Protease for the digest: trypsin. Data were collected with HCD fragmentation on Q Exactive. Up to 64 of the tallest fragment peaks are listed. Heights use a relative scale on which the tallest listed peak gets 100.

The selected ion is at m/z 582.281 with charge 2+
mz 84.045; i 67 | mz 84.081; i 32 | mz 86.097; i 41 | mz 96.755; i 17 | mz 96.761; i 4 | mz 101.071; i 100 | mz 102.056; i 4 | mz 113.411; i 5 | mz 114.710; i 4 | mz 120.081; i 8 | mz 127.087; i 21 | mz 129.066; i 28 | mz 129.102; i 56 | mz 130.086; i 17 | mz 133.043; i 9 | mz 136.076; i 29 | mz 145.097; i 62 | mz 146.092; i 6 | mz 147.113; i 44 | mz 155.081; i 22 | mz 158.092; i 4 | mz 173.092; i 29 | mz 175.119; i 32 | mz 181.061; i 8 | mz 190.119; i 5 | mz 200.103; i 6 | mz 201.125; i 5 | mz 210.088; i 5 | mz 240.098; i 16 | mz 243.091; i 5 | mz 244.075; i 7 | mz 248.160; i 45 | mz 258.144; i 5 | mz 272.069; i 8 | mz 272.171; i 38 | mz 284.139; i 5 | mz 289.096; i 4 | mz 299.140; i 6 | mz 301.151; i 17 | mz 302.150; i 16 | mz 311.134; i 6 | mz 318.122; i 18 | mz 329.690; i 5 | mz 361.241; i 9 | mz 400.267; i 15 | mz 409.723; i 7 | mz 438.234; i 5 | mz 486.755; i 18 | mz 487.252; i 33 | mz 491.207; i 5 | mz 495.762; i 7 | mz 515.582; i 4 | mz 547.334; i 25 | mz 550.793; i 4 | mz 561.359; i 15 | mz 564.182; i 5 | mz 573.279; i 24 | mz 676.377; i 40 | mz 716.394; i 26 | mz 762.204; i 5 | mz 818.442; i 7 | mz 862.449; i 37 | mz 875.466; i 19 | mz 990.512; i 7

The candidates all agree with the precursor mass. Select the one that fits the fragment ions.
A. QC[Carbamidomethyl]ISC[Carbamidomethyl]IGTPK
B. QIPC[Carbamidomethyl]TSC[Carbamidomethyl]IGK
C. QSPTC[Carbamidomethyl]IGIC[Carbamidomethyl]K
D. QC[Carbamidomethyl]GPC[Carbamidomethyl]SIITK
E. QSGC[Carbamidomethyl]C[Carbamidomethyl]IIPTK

Candidate D, QC[Carbamidomethyl]GPC[Carbamidomethyl]SIITK.

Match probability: 99%
What each peak is:
y1 147.113
y2 248.160
y3 361.241
y5 561.359
y7 818.442
y7++ 409.723
y8 875.466
y8++ 438.234
b2 289.096
y1-H2O 129.102
y1-NH3 130.086
b2-NH3 272.069
a1 101.071
a3 318.122
precursor-H2O++ 573.279
imm(Q-NH3) 84.045
imm(K-NH3) 84.081
imm(L/I) 86.097
imm(C(cam)) 133.043
Apparently also in the isolation window: TAQWEFKPR [z=2] - b2 173.092, y1 175.119, y2 272.171, b3 301.151, y3 400.267, y4 547.334, y5 676.377, y6 862.449, y7 990.512